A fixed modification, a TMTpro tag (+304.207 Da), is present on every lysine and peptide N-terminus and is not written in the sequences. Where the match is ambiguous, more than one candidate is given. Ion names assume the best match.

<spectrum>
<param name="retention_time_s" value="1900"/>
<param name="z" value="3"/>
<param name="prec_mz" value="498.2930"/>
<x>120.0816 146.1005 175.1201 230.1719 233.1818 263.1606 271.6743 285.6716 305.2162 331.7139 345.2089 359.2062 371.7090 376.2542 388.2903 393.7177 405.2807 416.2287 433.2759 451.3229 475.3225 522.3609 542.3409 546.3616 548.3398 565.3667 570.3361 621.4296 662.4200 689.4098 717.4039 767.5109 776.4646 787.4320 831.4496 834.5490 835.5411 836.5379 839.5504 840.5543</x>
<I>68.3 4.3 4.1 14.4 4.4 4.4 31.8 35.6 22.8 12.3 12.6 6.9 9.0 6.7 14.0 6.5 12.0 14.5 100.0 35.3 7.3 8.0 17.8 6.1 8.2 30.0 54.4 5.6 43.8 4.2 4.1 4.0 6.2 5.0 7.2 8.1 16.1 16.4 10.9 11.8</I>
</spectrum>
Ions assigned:
120.0816 imm(F)
285.6716 b2^2+
305.2162 whole tag
331.7139 y3^2+
359.2062 b3^2+
405.2807 a1
416.2287 b4^2+
433.2759 b1
451.3229 y1
542.3409 a2
548.3398 y2-17
565.3667 y2
570.3361 b2
662.4200 y3
689.4098 a3
717.4039 b3
776.4646 y4
831.4496 b4
Likeliest peptide: QHFNPNK
How sure: very strong, 99%
Close rivals: -
Mods: only the fixed ones; Chemical formula: C55[13C]14H107N15[15N]4O17; Mass error: +8.6 ppm; Share of listed intensity explained: 70%; Protein match: Cytochrome P450 20A1 (Cyp20a1, Q8BKE6); Position in protein: 89-95; Organism: Mus musculus; Measured neutral mass: 1491.857 Da; Order not shown by the fragments: none

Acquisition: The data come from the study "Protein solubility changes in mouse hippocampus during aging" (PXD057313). This one is from Mus musculus. Sample conditions: run type: fraction series; material: hippocampus; fraction: 6. Proteins were digested with trypsin. Spectra were acquired by HCD fragmentation; the instrument was Orbitrap Exploris 480.